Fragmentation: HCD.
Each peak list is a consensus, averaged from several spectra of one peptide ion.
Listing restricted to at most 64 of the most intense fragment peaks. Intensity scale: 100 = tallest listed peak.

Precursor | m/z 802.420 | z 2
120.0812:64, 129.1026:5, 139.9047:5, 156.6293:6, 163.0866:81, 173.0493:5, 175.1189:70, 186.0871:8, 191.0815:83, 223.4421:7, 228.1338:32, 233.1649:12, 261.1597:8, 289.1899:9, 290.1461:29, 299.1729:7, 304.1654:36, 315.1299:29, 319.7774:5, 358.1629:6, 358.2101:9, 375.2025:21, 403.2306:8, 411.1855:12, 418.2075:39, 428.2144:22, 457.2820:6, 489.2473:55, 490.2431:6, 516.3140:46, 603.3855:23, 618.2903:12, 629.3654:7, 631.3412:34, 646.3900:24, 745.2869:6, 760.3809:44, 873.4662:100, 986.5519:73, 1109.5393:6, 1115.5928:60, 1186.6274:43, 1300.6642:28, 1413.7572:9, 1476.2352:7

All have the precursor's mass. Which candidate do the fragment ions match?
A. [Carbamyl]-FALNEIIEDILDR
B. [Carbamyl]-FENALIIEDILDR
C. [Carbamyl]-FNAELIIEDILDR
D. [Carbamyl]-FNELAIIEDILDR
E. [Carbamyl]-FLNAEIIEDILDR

[Carbamyl]-FLNAEIIEDILDR, candidate E.

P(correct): 0.99
Peak identities:
120.0812  immonium F
163.0866  a1
175.1189  y1
186.0871  NA internal
191.0815  b1
228.1338  LN internal
290.1461  y2
299.1729  LNA internal
304.1654  b2
315.1299  NAE internal
358.1629  IED internal
403.2306  y3
418.2075  b3
428.2144  LNAE internal
489.2473  b4
490.2431  b4 isotope
516.3140  y4
618.2903  b5
631.3412  y5
760.3809  y6
873.4662  y7
986.5519  y8
1115.5928  y9
1186.6274  y10
1300.6642  y11
1413.7572  y12